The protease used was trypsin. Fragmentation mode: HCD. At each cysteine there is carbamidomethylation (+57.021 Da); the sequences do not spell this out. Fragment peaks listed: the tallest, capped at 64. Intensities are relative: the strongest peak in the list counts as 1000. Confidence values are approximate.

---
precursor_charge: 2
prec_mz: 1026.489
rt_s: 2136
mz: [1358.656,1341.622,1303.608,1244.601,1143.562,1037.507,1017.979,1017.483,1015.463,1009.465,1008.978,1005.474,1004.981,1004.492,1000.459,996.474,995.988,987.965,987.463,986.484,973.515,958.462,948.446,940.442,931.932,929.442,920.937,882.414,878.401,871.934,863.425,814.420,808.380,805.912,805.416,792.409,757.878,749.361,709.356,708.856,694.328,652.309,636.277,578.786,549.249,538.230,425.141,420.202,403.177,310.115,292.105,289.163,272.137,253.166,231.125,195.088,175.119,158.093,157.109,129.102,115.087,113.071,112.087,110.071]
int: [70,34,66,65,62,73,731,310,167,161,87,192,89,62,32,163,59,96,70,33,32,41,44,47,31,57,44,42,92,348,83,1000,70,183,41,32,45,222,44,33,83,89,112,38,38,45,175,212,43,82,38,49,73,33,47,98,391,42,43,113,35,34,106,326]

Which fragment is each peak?
mz,ion
175.119,y1 +R
289.163,y2 +N
420.202,y3 +M
549.249,y4 +E
636.277,y5 +S
749.361,y6 +I
878.401,y7 +E
1015.463,y8 +H
1143.562,y9 +K
1244.601,y10 +T
1358.656,y11 +N
757.878,y12^2 +R
814.420,y13^2 +L
871.934,y14^2 +D
929.442,y15^2 +D
195.088,b2 +HG
310.115,b3 +D
425.141,b4 +D
538.230,b5 +L
694.328,b6 +R
808.380,b7 +N
1037.507,b9 +TK
1303.608,b11 +HE
652.309,b11^2
708.856,b12^2 +I
882.414,b15^2 +SEM
157.109,y1-H2O
158.093,y1-NH3
272.137,y2-NH3
403.177,y3-NH3
1341.622,y11-NH3
805.416,y13-H2O^2
805.912,y13-NH3^2
863.425,y14-NH3^2
920.937,y15-NH3^2
292.105,b3-H2O
578.786,b10-H2O^2
1017.483,precursor-H2O^2
1017.979,precursor-NH3^2
110.071,imm H
112.087,imm R-NH3
709.356,b12^2+i

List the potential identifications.
HGDDLRNTKHEISEMNR, almost certain, 99%